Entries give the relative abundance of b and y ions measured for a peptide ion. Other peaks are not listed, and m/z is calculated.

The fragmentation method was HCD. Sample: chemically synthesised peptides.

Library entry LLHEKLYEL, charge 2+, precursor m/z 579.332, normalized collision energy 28
1. 132.102 8 <y1>
2. 227.175 8 <b2>
3. 261.145 4 <y2>
4. 364.234 14 <b3>
5. 424.208 3 <y3>
6. 449.263 4 <b7^2+>
7. 466.248 100 <y7^2+>
8. 493.277 4 <b4>
9. 513.785 14 <b8^2+>
10. 522.790 29 <y8^2+>
11. 621.372 3 <b5>
12. 665.387 7 <y5>
13. 734.456 8 <b6>
14. 794.429 18 <y6>
15. 897.519 12 <b7>
16. 931.488 31 <y7>
17. 1026.562 8 <b8>
18. 1044.572 4 <y8>

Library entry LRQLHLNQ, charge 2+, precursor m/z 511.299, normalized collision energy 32
1. 147.076 28 <y1>
2. 261.119 42 <y2>
3. 270.192 7 <b2>
4. 324.701 88 <b5^2+>
5. 374.203 9 <y3>
6. 381.243 29 <b6^2+>
7. 398.251 10 <b3>
8. 438.264 72 <b7^2+>
9. 648.394 100 <b5>
10. 761.478 45 <b6>
11. 875.521 17 <b7>

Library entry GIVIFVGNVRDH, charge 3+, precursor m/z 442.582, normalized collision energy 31
1. 156.077 49 <y1>
2. 171.113 38 <b2>
3. 270.181 21 <b3>
4. 271.104 2 <y2>
5. 349.172 15 <y6^2+>
6. 398.707 31 <y7^2+>
7. 427.205 6 <y3>
8. 472.241 46 <y8^2+>
9. 526.273 6 <y4>
10. 528.783 14 <y9^2+>
11. 578.317 3 <y10^2+>
12. 640.316 11 <y5>
13. 697.338 100 <y6>
14. 796.406 53 <y7>
15. 943.474 40 <y8>

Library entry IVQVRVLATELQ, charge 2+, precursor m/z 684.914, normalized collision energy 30
1. 147.076 100 <y1>
2. 213.160 12 <b2>
3. 260.160 55 <y2>
4. 341.218 7 <b3>
5. 389.203 5 <y3>
6. 404.774 1 <b7^2+>
7. 440.287 3 <b4>
8. 490.251 4 <y4>
9. 490.816 2 <b9^2+>
10. 555.338 3 <b10^2+>
11. 561.288 5 <y5>
12. 596.388 7 <b5>
13. 695.456 6 <b6>
14. 808.540 28 <b7>
15. 879.577 23 <b8>
16. 929.541 4 <y8>
17. 980.625 17 <b9>
18. 1028.610 5 <y9>
19. 1109.668 73 <b10>
20. 1156.668 10 <y10>
21. 1222.752 38 <b11>